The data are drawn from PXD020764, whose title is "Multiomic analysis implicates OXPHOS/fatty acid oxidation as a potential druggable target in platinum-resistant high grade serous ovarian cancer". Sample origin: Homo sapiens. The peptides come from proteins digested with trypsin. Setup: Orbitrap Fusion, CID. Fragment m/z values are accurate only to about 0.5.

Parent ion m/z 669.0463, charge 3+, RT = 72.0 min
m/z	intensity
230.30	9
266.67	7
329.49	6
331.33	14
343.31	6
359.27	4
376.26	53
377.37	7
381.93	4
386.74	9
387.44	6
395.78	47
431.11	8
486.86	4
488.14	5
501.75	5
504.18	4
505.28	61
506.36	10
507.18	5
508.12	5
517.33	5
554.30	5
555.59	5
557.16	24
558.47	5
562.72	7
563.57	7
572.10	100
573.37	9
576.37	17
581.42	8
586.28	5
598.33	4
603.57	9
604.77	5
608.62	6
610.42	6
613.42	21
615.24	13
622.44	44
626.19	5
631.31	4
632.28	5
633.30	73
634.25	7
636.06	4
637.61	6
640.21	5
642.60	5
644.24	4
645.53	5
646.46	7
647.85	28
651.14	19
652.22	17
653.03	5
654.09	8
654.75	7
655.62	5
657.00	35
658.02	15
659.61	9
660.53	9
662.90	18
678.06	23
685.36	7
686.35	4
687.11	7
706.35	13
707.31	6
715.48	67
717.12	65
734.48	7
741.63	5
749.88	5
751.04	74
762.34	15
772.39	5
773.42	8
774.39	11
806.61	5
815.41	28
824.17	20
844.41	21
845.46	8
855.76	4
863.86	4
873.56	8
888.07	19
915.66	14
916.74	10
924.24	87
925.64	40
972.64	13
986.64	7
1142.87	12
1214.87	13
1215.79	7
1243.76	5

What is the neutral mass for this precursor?
Applying (m/z − 1.00728) × 3 yields 2004.117 Da.

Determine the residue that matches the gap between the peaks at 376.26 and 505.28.
A residue mass of 129.04, that of glutamate (E), matches the observed gap of 129.02.

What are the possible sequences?
1) (+229.16)-VVSSIEQK(+42.01)TEGAEK(+229.16) (near certain, 99%)

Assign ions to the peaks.
  359.27 y1-NH3
  376.26 y1
  377.37 y1 iso1
  431.11 y9 3+
  486.86 b7 2+
  505.28 y2
  506.36 y2 iso1
  517.33 y7 2+
  572.10 b8 2+
  576.37 y3
  581.42 y8 2+
  613.42 b9-H2O 2+
  622.44 b9 2+
  633.30 y4
  634.25 y4 iso1
  678.06 b10-H2O 2+
  706.35 b11-H2O 2+
  715.48 b5 or b11 2+
  751.04 b12 2+
  762.34 y5
  815.41 b13 2+
  844.41 b6
  972.64 b7
  1243.76 b9

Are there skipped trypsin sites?
None.

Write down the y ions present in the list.
y1, y2, y3, y4, y5, y7, y8 and y9.